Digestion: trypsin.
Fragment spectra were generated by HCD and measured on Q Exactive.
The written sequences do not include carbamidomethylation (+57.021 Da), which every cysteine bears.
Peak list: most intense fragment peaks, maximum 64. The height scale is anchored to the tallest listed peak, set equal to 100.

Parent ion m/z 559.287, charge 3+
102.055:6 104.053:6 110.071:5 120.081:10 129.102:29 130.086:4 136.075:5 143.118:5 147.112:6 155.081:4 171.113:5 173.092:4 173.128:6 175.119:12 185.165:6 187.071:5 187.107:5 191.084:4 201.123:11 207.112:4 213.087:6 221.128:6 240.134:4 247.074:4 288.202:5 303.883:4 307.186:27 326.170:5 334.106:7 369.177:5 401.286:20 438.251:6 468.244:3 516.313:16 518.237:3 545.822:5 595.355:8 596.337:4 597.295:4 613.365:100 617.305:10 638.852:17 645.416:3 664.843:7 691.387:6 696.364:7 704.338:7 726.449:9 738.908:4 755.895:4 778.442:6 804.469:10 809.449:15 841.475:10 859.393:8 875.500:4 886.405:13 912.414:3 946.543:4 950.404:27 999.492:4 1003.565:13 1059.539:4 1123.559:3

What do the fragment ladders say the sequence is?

For the precursor at m/z 559.287 in charge state 3+, the neutral mass is 1674.839 Da.

Series: y; read from: C-terminus; start: water plus a proton (19.018):
y1 175.119: +156.101 = R
y2 288.202: +113.083 = L/I
y3 401.286: +113.084 = L/I
y4 516.313: +115.027 = D
y5 613.365: +97.052 = P
y6 726.449: +113.084 = L/I
y7 841.475: +115.026 = D
y9 1059.539: +218.064 = a gap that fits A + M(+15.99), or M + S (order open)
Delta (MH+ - last y): 616.31 = an open gap

b ions in order from the N-terminus, measured from a proton (1.007):
b 518.237: +517.230 = an open gap
b 617.305: +99.068 = V
b 704.338: +87.033 = S
b 950.404: +246.066 = a gap that fits D + M (order open)

Given the precursor mass, the b ion at 704.338 and the y ion at 841.475 break bonds that are 131.04 apart: M

Sequence with mass gaps: [517.230]VSMDLPDLLR. Leu and Ile weigh the same, so both are written L.

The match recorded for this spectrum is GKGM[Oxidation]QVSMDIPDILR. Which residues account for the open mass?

GKGM[Oxidation]Q accounts for the 517.230 gap (calc. 517.232).
The peptide's calculated mass is 1674.843 Da.

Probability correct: 99%
Marked peaks:
y1	175.12
y2	288.20
y3	401.29
y4	516.31
y5	613.37
y5++	307.19
y6	726.45
y7	841.48
y9	1059.54
b5	518.24
b6	617.31
b7	704.34
b9	950.40
y5-H2O	595.36
y5-NH3	596.34
b9-CH4SO	886.41
b10-CH4SO	999.49
int. VS	187.11
int. PD	213.09
int. MD	247.07
int. DIP	326.17
int. SMD	334.11
imm. M	104.05